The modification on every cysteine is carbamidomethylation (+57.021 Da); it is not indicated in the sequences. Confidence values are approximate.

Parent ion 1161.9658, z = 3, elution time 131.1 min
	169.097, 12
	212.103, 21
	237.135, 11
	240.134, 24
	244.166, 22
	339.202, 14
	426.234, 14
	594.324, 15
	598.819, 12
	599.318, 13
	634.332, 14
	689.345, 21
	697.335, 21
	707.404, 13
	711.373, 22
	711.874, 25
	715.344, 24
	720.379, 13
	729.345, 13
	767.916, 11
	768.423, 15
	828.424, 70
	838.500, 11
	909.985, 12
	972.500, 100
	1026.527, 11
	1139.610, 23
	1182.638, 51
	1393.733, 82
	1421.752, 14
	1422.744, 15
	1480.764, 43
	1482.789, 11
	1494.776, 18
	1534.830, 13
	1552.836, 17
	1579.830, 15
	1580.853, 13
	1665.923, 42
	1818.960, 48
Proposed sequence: VHYDSILPTIGAATILPAAVSPNPLPSVGGTTEPK, probability 0.99
Modifications: none | Intensity explained: 90% | Source protein: Putative hemagglutinin/hemolysin-related protein (Bd0688, Q6MQ00) | Protein positions: 126-160 | Measured neutral mass: 3482.876 Da
Fragment ions: int(PA) = 169.097, int(PN) = 212.103, b2 = 237.135, int(PAA) = 240.134, y2 = 244.166, int(PAAV) = 339.202, int(PAAVS) = 426.234, b11++ = 598.819, b11++ isotope = 599.318, b12++ = 634.332, y7 = 689.345, b6-H2O = 697.335, b14-H2O++ = 711.373, b14-H2O++ isotope = 711.874, b6 = 715.344, b14++ = 720.379, b15-H2O++ = 767.916, b15-H2O++ isotope = 768.423, b7 = 828.424, y19++ = 909.985, y10 = 972.500, b9 = 1026.527, b10 = 1139.610, y12 = 1182.638, y14 = 1393.733, b14-H2O = 1421.752, b14-H2O isotope = 1422.744, y15 = 1480.764, b15-H2O = 1534.830, b15 = 1552.836, y16 = 1579.830, b16 = 1665.923, y19 = 1818.960

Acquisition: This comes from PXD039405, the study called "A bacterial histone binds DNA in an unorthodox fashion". Experimental condition: organism: Bdellovibrio bacteriovorus; material: cells; extract: whole cell extract; method: Q Exactive, HCD, 120 min gradient. Protein digestion was performed with trypsin. The method of fragmentation was HCD.